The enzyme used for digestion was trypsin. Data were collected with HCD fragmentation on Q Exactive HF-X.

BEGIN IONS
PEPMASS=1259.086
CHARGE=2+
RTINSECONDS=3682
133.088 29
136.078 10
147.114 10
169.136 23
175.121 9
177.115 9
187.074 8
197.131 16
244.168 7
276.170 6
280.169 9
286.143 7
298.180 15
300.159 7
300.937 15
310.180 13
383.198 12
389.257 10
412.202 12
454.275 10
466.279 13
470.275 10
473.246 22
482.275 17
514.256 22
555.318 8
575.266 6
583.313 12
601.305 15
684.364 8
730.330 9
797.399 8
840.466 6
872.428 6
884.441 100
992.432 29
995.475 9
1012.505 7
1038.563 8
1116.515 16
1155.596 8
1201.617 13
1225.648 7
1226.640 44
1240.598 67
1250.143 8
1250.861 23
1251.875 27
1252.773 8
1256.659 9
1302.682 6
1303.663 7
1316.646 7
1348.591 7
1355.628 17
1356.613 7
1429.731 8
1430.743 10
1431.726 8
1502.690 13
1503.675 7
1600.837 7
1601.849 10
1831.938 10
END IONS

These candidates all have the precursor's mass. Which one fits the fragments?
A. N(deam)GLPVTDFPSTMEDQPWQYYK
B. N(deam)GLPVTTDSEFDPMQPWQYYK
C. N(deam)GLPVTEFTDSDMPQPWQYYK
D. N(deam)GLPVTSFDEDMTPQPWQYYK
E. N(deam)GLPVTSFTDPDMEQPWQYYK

Answer B: N(deam)GLPVTTDSEFDPMQPWQYYK.

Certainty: 98%
Fragment annotation: [(136.078, "Y immonium"), (147.114, "y1"), (280.169, "int. PVT-H2O"), (286.143, "b3"), (298.180, "int. PVT"), (310.180, "y2"), (383.198, "b4"), (412.202, "int. QPW"), (473.246, "y3"), (514.256, "int. PVTTD"), (555.318, "a6"), (575.266, "int. PWQY"), (583.313, "b6"), (601.305, "y4"), (684.364, "b7"), (884.441, "y6"), (995.475, "y7-NH3"), (1012.505, "y7"), (1116.515, "y18²⁺"), (1240.598, "y9"), (1355.628, "y10"), (1356.613, "b13-H2O"), (1502.690, "y11")]